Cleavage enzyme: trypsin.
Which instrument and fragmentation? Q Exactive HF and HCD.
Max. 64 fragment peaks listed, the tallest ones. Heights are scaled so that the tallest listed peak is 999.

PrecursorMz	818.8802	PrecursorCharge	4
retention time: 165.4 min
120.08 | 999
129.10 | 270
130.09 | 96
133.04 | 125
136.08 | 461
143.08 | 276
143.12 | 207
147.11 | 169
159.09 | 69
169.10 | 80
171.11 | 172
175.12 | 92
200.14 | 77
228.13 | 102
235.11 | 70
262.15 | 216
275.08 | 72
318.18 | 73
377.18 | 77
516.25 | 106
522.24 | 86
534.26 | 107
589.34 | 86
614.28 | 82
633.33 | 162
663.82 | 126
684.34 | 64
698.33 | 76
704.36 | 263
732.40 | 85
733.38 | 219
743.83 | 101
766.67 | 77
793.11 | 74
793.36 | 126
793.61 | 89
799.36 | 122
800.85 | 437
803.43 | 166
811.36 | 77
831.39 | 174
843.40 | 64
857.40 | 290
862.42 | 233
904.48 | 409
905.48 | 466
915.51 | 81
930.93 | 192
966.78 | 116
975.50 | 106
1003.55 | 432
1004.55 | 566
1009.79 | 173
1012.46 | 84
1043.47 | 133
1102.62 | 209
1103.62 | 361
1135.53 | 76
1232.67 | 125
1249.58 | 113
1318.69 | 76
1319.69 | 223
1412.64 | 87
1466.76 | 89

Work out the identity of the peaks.
y1 +K at 147.11, y7 at 733.38, y8 +E at 862.42, y9 +I at 975.50, y10 +C[+57.0215] at 1135.53, y11 +N at 1249.58, y12 +Y at 1412.64, b7 at 831.39, b9 +PD at 1043.47, b9++ at 522.24, b11++ +PS at 614.28, b12++ +V at 663.82, b13++ +C[+57.0215] at 743.83, b14++ +N at 800.85, b15++ +I at 857.40, b16++ +F at 930.93, b17++ +Y at 1012.46, b19+++ +NC[+57.0215] at 766.67, y1-H2O at 129.10, y1-NH3 at 130.09, int(NI-CO) at 200.14, int(NI) at 228.13, int(C[+57.0215]N) at 275.08, imm. F at 120.08, imm. C(cam) at 133.04, imm. Y at 136.08

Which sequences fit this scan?
1. RN[+0.9840]GFFAHPDPSVC[+57.0215]NIFYNC[+57.0215]IEGEATEVK - high, 90%

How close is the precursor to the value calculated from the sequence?
The m/z should be 818.8748 in theory, so the error is +6.5 ppm.